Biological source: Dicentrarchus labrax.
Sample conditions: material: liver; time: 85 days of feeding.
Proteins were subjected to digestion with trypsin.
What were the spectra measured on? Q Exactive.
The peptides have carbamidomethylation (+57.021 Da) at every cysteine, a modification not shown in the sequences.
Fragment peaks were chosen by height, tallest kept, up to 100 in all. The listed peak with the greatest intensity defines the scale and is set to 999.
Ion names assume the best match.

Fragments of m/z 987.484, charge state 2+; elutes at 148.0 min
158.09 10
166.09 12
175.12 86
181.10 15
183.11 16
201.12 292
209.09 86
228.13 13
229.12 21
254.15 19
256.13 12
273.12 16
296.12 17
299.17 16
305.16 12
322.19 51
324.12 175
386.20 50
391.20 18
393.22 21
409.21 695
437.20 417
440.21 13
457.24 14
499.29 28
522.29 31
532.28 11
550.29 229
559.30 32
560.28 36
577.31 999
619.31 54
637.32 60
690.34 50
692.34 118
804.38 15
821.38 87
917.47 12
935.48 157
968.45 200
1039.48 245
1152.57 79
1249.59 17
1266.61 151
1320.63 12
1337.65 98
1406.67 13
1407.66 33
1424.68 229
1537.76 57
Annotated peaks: 175.12 y1+ | 322.19 y2+ | 393.22 y3+ | 577.31 y5+ | 692.34 y6+ | 821.38 y7+ | 968.45 y8+ | 1039.48 y9+ | 1152.57 y10+ | 1266.61 y11+ | 1337.65 y12+ | 1424.68 y13+ | 1537.76 y14+ | 209.09 b2+ | 324.12 b3+ | 437.20 b4+ | 550.29 b5+ | 637.32 b6+ | 935.48 b9+ | 158.09 y1-NH3+ | 305.16 y2-NH3+ | 559.30 y5-H2O+ | 560.28 y5-NH3+ | 1249.59 y11-NH3+ | 1406.67 y13-H2O+ | 1407.66 y13-NH3+ | 532.28 b5-H2O+ | 619.31 b6-H2O+ | 690.34 b7-H2O+ | 804.38 b8-H2O+ | 917.47 b9-H2O+ | 181.10 a2+ | 296.12 a3+ | 409.21 a4+ | 522.29 a5+ | 183.11 int. LS-H2O | 201.12 int. LS | 228.13 int. NL | 229.12 int. DI | 256.13 int. PSA | 273.12 int. SAN | 299.17 int. ANL | 386.20 int. LSAN
Interpretation: (-17.03)-QPDILSANLAFEDPSAFR (high, 99%)
Mods: cyclisation to pyroglutamate on the N-terminus
Monoisotopic mass: 1972.9531 Da
Intensity explained: 98%
Bond coverage: 15 of 17
Source protein: Proline dehydrogenase (PRODH2, E6ZH40)
Position in protein: 32-49
Observed mass: 1972.953 Da
Order taken from the database: Q1-P2, P14-S15